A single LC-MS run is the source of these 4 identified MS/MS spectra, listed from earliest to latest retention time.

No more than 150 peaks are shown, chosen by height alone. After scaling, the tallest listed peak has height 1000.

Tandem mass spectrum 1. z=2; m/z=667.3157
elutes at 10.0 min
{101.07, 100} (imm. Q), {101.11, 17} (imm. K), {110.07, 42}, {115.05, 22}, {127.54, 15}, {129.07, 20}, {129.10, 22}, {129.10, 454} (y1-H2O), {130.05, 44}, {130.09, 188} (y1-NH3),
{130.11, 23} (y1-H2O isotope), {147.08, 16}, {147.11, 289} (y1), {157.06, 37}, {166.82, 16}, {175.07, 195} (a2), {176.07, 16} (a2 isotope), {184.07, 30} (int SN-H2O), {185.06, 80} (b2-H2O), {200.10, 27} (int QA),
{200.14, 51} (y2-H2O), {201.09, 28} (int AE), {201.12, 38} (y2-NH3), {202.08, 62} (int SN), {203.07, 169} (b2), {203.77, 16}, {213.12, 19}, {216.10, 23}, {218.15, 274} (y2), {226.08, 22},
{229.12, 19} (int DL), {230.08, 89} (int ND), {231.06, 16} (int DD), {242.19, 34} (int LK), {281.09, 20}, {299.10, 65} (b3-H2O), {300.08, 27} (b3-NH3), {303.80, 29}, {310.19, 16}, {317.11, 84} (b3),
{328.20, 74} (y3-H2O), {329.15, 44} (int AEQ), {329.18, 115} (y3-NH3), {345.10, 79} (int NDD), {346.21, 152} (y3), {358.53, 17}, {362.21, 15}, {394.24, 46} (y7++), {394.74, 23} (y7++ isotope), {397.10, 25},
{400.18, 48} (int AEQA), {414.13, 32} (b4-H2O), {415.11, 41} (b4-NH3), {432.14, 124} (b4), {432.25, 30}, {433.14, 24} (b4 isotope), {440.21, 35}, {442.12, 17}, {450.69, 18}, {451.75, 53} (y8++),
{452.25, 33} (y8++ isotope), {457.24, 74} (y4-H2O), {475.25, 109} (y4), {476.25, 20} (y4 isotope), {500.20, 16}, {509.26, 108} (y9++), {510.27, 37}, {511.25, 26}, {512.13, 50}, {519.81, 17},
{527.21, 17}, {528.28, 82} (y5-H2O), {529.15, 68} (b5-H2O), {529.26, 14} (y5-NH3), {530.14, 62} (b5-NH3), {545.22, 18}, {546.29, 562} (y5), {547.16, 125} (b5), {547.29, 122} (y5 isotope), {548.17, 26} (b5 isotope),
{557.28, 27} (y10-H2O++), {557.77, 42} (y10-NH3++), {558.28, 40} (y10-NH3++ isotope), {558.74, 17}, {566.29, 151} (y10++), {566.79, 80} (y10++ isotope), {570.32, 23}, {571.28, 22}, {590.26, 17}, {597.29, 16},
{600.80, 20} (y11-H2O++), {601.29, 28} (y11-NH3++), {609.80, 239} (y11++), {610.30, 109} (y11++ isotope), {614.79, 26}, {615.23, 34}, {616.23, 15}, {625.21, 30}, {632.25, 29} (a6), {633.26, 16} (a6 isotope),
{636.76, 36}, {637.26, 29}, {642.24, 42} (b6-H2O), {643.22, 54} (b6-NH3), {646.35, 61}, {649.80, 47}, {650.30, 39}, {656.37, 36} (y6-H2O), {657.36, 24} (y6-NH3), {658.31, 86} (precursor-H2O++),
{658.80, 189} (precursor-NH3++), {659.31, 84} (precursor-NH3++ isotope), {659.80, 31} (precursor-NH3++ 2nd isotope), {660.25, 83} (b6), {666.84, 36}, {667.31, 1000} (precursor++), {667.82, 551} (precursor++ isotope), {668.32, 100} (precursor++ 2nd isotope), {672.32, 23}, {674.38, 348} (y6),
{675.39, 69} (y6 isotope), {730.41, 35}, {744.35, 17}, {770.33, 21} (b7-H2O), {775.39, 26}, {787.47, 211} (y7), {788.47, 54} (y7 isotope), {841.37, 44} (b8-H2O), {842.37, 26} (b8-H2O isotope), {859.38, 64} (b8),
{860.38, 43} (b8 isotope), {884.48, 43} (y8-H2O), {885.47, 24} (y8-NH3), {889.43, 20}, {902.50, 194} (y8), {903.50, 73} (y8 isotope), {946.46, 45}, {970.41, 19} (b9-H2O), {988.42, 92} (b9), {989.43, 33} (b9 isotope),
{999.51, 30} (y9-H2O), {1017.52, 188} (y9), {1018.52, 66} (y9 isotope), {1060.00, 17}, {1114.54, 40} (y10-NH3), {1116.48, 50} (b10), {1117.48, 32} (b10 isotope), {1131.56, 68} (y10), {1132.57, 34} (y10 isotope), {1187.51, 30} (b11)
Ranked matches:
1. DSNDDLKAEQAK, probability 99%
Elemental formula: C53H88N16O24; Bond coverage: 11 of 11; Protein match: Major antigen-like (LOC116302483, A0A6P8IMP2); Neutral mass: 1332.617 Da

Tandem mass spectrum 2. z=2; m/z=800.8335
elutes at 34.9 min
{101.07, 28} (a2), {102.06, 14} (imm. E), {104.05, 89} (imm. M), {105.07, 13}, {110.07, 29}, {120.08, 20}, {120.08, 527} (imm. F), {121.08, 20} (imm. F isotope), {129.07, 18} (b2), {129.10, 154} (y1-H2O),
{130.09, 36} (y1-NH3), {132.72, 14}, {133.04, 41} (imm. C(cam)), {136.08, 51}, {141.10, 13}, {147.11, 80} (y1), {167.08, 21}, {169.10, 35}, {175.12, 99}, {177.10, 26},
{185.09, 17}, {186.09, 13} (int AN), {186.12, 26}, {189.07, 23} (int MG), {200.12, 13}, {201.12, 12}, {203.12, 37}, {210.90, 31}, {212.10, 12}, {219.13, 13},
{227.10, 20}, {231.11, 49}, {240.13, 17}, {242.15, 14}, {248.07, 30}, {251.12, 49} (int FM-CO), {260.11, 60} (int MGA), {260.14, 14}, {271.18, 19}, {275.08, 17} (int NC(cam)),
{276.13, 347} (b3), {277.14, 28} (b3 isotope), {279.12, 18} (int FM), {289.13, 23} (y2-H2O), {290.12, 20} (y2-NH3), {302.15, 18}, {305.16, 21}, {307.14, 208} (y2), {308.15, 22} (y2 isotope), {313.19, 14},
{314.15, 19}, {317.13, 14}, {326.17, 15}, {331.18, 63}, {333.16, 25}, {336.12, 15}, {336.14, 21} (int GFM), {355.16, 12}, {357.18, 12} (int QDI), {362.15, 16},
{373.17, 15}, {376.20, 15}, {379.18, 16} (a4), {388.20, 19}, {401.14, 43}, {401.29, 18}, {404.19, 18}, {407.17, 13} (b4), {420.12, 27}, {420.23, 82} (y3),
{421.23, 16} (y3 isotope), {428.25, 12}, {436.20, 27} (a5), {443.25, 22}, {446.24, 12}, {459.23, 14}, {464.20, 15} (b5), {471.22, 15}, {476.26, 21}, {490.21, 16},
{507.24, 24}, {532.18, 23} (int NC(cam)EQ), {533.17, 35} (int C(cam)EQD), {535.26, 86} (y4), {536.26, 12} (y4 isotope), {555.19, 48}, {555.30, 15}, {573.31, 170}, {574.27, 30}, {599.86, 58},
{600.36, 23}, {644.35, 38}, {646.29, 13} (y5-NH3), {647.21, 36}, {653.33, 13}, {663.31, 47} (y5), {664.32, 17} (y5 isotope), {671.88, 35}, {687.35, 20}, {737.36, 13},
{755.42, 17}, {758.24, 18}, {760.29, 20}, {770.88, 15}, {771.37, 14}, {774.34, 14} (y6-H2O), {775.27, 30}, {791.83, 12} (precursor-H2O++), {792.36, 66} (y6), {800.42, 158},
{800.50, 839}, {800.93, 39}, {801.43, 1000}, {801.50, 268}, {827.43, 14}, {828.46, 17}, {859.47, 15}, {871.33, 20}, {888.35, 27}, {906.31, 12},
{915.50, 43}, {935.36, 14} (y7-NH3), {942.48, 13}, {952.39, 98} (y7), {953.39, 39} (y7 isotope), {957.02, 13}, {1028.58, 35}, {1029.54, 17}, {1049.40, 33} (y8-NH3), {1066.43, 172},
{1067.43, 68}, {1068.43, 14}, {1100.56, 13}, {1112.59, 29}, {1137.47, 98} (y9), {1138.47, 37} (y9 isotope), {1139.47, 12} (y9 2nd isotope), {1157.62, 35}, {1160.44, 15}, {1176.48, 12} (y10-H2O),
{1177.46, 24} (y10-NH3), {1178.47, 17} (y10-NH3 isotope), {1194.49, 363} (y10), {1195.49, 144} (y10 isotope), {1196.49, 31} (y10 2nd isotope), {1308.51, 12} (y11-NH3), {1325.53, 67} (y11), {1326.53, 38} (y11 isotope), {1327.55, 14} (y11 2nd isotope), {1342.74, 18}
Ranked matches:
1. AGFMGANC(cam)EQDIC(cam)K, probability 99%
Elemental formula: C64H101N19O23S3; Bond coverage: 11 of 13; Protein match: Fibropellin-1-like isoform X1 (LOC116306791, A0A6P8IZ07); Neutral mass: 1599.652 Da

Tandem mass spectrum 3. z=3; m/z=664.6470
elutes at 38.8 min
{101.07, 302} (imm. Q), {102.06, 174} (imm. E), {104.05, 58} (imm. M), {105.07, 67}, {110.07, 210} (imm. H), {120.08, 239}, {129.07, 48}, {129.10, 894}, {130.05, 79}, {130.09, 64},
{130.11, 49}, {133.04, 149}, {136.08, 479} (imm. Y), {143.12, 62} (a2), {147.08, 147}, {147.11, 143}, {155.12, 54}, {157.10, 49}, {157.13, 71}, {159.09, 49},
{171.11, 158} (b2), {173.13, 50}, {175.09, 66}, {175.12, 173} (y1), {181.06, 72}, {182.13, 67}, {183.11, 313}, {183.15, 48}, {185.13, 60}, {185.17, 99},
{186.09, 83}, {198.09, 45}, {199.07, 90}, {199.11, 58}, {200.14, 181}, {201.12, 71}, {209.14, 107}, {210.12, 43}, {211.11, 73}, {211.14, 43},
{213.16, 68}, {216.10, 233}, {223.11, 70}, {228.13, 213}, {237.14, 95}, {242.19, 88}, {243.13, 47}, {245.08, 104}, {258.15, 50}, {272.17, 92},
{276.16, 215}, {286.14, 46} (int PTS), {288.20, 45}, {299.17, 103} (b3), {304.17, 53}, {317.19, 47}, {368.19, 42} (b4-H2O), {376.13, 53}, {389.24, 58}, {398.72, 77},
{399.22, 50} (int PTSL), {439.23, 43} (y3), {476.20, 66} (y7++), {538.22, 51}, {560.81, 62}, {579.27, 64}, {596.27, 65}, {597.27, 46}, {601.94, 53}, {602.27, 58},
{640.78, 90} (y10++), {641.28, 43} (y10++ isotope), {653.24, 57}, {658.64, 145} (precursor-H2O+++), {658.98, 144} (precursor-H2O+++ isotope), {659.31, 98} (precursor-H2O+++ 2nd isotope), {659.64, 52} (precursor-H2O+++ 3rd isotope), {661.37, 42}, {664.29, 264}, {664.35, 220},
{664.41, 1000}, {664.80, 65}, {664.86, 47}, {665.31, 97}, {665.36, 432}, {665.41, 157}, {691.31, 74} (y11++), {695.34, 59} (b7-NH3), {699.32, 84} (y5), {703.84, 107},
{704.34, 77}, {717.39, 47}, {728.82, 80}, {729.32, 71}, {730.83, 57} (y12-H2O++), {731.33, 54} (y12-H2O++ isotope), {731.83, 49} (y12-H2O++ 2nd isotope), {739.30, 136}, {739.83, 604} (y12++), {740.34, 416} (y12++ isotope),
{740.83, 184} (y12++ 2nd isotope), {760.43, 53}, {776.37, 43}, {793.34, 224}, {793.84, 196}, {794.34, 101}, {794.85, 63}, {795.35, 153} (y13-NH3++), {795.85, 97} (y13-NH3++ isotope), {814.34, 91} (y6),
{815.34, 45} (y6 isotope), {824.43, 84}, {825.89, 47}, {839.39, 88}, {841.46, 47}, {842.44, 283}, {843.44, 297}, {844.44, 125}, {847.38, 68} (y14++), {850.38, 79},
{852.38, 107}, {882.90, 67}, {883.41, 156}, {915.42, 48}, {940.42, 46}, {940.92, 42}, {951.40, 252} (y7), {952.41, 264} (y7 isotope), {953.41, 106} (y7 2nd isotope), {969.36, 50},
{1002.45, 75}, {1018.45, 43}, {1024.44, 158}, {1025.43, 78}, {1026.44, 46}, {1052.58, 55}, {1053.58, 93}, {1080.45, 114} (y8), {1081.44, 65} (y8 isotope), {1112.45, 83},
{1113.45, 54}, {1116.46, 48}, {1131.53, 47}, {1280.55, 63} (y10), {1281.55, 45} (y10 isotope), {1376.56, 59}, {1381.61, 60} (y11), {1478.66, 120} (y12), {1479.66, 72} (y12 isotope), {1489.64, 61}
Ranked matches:
1. LGQSQPTSLEHDMETYR, probability 99%
Elemental formula: C83H130N24O31S; Bond coverage: 11 of 16; Protein match: transketolase (LOC116305455, A0A6P8IW28); Neutral mass: 1990.919 Da

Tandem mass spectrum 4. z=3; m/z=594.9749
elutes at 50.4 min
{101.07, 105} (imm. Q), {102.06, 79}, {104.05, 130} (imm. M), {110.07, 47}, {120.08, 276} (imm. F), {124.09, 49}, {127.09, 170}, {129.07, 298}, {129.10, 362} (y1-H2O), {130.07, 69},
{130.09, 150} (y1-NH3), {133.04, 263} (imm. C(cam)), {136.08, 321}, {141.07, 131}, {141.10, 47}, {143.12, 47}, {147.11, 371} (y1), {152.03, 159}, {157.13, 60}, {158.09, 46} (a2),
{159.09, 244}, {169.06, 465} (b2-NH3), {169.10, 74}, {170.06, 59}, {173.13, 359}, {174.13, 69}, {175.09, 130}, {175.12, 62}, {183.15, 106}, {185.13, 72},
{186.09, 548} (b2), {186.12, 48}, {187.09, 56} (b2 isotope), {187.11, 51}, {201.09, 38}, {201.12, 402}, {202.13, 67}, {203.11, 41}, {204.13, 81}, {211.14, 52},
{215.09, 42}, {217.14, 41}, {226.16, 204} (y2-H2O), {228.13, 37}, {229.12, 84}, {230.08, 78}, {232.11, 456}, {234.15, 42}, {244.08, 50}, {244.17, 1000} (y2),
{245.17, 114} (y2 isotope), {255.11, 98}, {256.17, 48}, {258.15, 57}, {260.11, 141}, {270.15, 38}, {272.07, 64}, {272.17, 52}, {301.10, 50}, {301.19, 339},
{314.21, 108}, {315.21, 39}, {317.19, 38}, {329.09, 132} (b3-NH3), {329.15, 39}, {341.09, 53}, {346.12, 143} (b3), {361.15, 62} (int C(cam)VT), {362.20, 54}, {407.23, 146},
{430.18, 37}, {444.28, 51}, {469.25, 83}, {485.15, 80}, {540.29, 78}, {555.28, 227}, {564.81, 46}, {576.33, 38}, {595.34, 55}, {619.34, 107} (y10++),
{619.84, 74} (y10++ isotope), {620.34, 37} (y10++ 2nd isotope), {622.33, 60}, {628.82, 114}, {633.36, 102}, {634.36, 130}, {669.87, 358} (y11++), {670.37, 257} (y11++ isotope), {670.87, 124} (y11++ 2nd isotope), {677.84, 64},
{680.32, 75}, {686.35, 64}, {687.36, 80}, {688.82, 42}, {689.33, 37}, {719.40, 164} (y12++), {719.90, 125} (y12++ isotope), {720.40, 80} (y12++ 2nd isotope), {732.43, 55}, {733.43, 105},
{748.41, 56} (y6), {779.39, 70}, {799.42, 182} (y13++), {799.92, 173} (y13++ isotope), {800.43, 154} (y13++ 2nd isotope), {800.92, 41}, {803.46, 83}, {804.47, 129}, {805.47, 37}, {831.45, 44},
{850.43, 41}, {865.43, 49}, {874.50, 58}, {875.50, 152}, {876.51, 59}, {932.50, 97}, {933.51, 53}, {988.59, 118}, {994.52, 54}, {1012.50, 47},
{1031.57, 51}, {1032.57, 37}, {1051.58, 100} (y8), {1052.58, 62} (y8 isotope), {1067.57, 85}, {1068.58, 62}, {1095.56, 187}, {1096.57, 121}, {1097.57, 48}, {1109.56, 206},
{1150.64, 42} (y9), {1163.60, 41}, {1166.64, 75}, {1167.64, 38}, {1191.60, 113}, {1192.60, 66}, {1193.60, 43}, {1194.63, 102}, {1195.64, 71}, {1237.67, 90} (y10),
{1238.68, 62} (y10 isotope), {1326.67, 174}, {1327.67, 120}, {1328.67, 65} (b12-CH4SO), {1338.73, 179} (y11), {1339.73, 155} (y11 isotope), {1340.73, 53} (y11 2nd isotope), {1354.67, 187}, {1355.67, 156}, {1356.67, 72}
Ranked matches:
1. GQC(cam)VTSVFRPLM(ox)FPK, probability 99%
Elemental formula: C80H127N21O21S2; Bond coverage: 9 of 14; Neutral mass: 1781.903 Da
Likely also present: SILAAVSAIQSK/2 at m/z 594.35, with b2 (201.12); y2 (234.15); b3 (314.21); y3 (362.20); y6 (633.36); y7 (732.43); y8 (803.46); y9 (874.50)

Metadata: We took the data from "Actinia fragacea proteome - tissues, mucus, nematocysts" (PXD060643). Sample origin: Actinia fragacea. Sample conditions: extract: SDT buffer protein extract, trypsin digest. Protease: trypsin. Instrument and fragmentation method: Q Exactive HF, HCD.